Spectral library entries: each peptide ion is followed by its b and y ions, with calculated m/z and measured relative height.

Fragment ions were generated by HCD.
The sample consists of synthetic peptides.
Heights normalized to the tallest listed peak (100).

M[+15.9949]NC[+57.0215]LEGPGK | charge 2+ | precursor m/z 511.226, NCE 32
- 147.113 26 "y1"
- 204.134 19 "y2"
- 262.086 26 "b2"
- 301.187 36 "y3"
- 358.208 100 "y4"
- 422.116 24 "b3"
- 437.708 5 "y8 2+"
- 487.251 58 "y5"
- 600.335 59 "y6"
- 760.366 57 "y7"
- 874.409 35 "y8"

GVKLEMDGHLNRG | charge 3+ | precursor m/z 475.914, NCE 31
- 157.097 12 "b2"
- 232.140 3 "y2"
- 285.192 4 "b3"
- 298.667 29 "y5 2+"
- 327.178 62 "y6 2+"
- 346.183 35 "y3"
- 384.691 14 "y7 2+"
- 398.276 14 "b4"
- 450.211 38 "y8 2+"
- 459.267 72 "y4"
- 484.237 6 "b9 2+"
- 514.733 57 "y9 2+"
- 527.319 5 "b5"
- 571.275 100 "y10 2+"
- 596.326 11 "y5"
- 597.800 2 "b11 2+"
- 635.322 77 "y11 2+"
- 653.348 25 "y6"
- 658.359 2 "b6"
- 768.375 17 "y7"
- 773.386 4 "b7"
- 830.408 3 "b8"
- 899.415 17 "y8"
- 1028.458 10 "y9"
- 1141.542 4 "y10"

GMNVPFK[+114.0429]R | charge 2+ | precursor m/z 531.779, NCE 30
- 175.119 6 "y1"
- 189.069 7 "b2"
- 303.112 33 "b3"
- 331.193 8 "y4 2+"
- 402.181 5 "b4"
- 417.257 1 "y2"
- 503.269 3 "y7 2+"
- 564.325 3 "y3"
- 661.378 100 "y4"
- 760.446 8 "y5"
- 874.489 9 "y6"

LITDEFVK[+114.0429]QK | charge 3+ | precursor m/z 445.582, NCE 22
- 147.113 5 "y1"
- 227.175 26 "b2"
- 259.158 4 "y3 2+"
- 275.171 11 "y2"
- 308.692 6 "y4 2+"
- 328.223 1 "b3"
- 382.227 4 "y5 2+"
- 443.250 3 "b4"
- 446.748 4 "y6 2+"
- 504.261 7 "y7 2+"
- 517.309 61 "y3"
- 554.785 100 "y8 2+"
- 572.293 13 "b5"
- 611.327 21 "y9 2+"
- 616.378 29 "y4"
- 719.361 16 "b6"
- 763.446 14 "y5"
- 818.429 2 "b7"
- 892.489 11 "y6"
- 1007.516 5 "y7"
- 1108.563 1 "y8"

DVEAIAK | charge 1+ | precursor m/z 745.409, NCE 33
- 147.113 8 "y1"
- 215.103 34 "b2"
- 218.150 25 "y2"
- 331.234 16 "y3"
- 344.145 70 "b3"
- 402.271 16 "y4"
- 415.182 100 "b4"
- 528.266 12 "b5"
- 531.314 7 "y5"
- 599.304 3 "b6"
- 630.382 3 "y6"

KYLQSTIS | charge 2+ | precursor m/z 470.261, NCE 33
- 106.050 100 "y1"
- 219.134 28 "y2"
- 267.158 13 "b4 2+"
- 292.166 9 "b2"
- 405.250 24 "b3"
- 533.308 24 "b4"
- 620.340 15 "b5"
- 721.388 68 "b6"
- 834.472 15 "b7"

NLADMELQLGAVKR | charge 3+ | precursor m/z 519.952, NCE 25
- 175.119 1 "y1"
- 228.134 15 "b2"
- 299.171 4 "b3"
- 442.787 4 "y8 2+"
- 507.309 5 "y9 2+"
- 530.341 6 "y5"
- 572.829 10 "y10 2+"
- 630.342 28 "y11 2+"
- 643.425 5 "y6"
- 665.861 100 "y12 2+"
- 722.403 4 "y13 2+"
- 771.484 4 "y7"
- 884.568 2 "y8"

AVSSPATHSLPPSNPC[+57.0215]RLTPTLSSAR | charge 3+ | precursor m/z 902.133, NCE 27
- 171.113 8 "b2"
- 175.119 8 "y1"
- 751.373 8 "b8"
- 838.405 15 "b9"
- 877.454 100 "y16 2+"
- 880.431 8 "b17 2+"
- 933.996 15 "y17 2+"
- 951.489 23 "b10"
- 977.512 38 "y18 2+"
- 1046.042 23 "y19 2+"
- 1096.566 8 "y20 2+"
- 1180.611 15 "y22 2+"

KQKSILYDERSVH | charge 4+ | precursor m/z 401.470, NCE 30
- 156.077 60 "y1"
- 236.648 1 "b4 2+"
- 249.643 5 "y4 2+"
- 255.145 2 "y2"
- 257.161 5 "b2"
- 293.190 2 "b5 2+"
- 314.164 100 "y5 2+"
- 326.187 1 "b8 3+"
- 342.177 3 "y3"
- 349.732 1 "b6 2+"
- 371.678 14 "y6 2+"
- 385.256 4 "b3"
- 453.209 67 "y7 2+"
- 488.777 3 "b8 2+"
- 492.260 2 "y12 3+"
- 498.278 3 "y4"
- 509.751 44 "y8 2+"
- 566.293 3 "y9 2+"
- 585.372 4 "b5"
- 609.809 3 "y10 2+"
- 627.321 9 "y5"
- 742.348 16 "y6"
- 905.411 10 "y7"
- 1018.495 2 "y8"

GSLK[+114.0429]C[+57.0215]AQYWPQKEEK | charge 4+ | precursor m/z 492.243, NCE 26
- 145.061 21 "b2"
- 147.113 9 "y1"
- 250.645 12 "b4 2+"
- 258.145 10 "b3"
- 276.155 16 "y2"
- 330.660 5 "b5 2+"
- 366.179 8 "b6 2+"
- 369.854 2 "y8 3+"
- 379.706 28 "y6 2+"
- 412.540 2 "y9 3+"
- 430.208 3 "b7 2+"
- 436.219 5 "y10 3+"
- 472.745 38 "y7 2+"
- 489.563 21 "y11 3+"
- 500.283 18 "b4"
- 533.293 7 "y4"
- 554.277 73 "y8 2+"
- 570.275 66 "y12 3+"
- 607.970 89 "y13 3+"
- 618.306 79 "y9 2+"
- 636.981 9 "y14 3+"
- 653.825 55 "y10 2+"
- 660.313 12 "b5"
- 731.350 8 "b6"
- 733.840 50 "y11 2+"
- 758.404 100 "y6"
- 854.909 6 "y12 2+"
- 944.484 16 "y7"
- 1107.547 5 "y8"